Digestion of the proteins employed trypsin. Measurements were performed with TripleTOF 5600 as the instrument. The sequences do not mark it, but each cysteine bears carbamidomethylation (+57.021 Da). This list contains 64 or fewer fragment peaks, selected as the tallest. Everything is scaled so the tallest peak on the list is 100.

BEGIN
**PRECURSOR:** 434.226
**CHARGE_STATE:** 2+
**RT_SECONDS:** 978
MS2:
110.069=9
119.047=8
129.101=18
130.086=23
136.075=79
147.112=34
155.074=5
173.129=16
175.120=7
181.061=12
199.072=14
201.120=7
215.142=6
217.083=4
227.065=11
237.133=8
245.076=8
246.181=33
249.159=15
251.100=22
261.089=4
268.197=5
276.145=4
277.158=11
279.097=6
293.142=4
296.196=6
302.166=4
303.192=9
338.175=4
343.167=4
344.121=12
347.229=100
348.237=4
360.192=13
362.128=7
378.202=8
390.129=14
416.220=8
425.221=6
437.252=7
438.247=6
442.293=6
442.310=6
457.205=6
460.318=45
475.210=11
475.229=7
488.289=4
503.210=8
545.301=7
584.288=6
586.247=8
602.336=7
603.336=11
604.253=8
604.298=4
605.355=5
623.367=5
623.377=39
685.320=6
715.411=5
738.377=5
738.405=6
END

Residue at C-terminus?
Lysine, written K.

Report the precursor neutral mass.
In daltons, 866.437, from (m/z − 1.00728) × 2.

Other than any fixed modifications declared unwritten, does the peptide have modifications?
No, there is none to report.

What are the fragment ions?
147.11 y1 +K | 246.18 y2 +V | 347.23 y3 +T | 460.32 y4 +L | 623.38 y5 +Y | 738.41 y6 +D | 245.08 b2 +ED | 129.10 y1-H2O | 130.09 y1-NH3 | 442.31 y4-H2O | 303.19 y5-H2O++ | 227.07 b2-H2O | 390.13 b3-H2O | 503.21 b4-H2O | 604.25 b5-H2O | 217.08 a2 | 425.22 precursor-H2O++ | 251.10 int DY-CO | 279.10 int DY | 360.19 int YLT-H2O | 378.20 int YLT | 136.08 imm. Y

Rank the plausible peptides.
EDYLTVK (0.99)
Looks chimeric with: HVTVM(+15.99)LGGDVVR [z=3] - 175.12 y1 | 237.13 b2 | 437.25 b4 | 545.30 y5 | 584.29 b5 | 715.41 y7